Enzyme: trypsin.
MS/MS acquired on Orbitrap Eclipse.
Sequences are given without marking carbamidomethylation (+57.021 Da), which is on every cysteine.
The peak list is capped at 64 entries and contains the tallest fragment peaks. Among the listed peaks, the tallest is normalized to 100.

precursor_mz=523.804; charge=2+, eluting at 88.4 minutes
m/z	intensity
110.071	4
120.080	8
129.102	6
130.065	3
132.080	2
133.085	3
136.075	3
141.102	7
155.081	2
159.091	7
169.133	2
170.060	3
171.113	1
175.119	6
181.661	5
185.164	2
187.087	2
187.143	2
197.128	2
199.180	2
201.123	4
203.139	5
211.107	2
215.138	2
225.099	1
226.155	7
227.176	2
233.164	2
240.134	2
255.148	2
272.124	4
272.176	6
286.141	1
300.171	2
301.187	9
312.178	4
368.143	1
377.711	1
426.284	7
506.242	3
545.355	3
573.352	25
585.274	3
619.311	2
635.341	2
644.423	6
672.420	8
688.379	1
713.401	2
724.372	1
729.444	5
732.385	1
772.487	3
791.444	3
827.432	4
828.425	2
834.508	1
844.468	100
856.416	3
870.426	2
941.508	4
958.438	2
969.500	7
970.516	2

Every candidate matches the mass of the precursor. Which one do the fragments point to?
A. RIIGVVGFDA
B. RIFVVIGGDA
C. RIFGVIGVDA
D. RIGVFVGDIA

Choice D (RIGVFVGDIA). b and y ions matched in the spectrum: 0 for A, 0 for B, 1 for C and 6 for D.

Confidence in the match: 99%
Interpreted peaks: 203.139 -> y2; 426.284 -> b4; 573.352 -> b5; 672.420 -> b6; 729.444 -> b7; 844.468 -> b8; 545.355 -> a5; 644.423 -> a6; 171.113 -> int(IG); 272.124 -> int(VGD); 286.141 -> int(GDI); 120.080 -> immonium F